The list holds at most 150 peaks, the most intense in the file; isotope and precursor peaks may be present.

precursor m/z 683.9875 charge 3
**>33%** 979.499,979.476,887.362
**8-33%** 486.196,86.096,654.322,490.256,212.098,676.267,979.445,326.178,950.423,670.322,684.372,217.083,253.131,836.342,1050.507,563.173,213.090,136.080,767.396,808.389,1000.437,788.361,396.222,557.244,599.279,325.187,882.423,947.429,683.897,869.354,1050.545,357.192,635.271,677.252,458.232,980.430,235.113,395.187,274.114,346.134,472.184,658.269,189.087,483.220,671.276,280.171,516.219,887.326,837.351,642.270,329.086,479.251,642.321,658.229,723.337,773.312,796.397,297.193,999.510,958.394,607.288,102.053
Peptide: SEEGC[Carbamidomethyl]IPNIAPDIC[Carbamidomethyl]IAYK, confident
Chemical formula: C88H140N22O30S2
Share of listed intensity explained: 38%
Backbone bonds with an ion: 9 of 17
Source protein: Origin recognition complex subunit 3 (ORC3, Q9UBD5)
Protein positions: 617-634
Fragment matches: 654.322: y5; 882.423: y7; 979.499: y8; 490.256: y8^2; 1050.545: y9; 217.083: b2; 563.173: b5; 676.267: b6; 773.312: b7; 887.362: b8; 1000.437: b9; 869.354: b8-H2O; 189.087: a2; 325.187: internal IPN; 396.222: internal PNIA; 670.322: internal PDIC[Carbamidomethyl]IA; 86.096: imm. L/I

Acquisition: This sample is of Homo sapiens origin. The peptides result from digestion with trypsin. The measurements were made on TripleTOF 5600.